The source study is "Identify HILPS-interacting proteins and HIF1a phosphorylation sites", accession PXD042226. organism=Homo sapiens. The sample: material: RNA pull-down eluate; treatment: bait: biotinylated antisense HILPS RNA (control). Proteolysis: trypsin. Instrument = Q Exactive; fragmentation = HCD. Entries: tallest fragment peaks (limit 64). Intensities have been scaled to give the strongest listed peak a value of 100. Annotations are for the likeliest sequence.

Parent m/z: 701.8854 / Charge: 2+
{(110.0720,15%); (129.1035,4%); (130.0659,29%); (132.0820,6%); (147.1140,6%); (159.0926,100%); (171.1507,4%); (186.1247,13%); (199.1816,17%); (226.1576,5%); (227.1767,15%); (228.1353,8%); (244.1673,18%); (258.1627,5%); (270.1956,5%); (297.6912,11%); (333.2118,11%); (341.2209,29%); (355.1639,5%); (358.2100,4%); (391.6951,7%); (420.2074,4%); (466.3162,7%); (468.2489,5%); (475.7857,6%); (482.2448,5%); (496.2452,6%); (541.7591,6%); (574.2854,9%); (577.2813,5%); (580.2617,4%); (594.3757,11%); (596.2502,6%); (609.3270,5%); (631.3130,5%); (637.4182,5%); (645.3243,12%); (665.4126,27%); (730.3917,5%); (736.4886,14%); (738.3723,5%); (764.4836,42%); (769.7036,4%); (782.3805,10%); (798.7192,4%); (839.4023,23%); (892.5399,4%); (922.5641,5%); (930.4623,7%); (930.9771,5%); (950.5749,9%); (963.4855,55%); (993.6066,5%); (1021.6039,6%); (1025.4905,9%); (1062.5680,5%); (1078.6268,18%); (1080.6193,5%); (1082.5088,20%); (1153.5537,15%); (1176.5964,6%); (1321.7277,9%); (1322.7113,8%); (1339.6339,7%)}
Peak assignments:
- y1 +K, 147.1140
- y3 +YE(+57.02), 496.2452
- y4 +L, 609.3270
- y5 +E, 738.3723
- y7 +PQ, 963.4855
- y7(2+), 482.2448
- y9 +NV, 1176.5964
- b2 +IL, 227.1767
- b3 +N, 341.2209
- y1-18, 129.1035
- a2, 199.1816
Candidate: ILNVPQELYE(+57.02)K (confidence 0.75) / another sequence or form (confidence 0.25)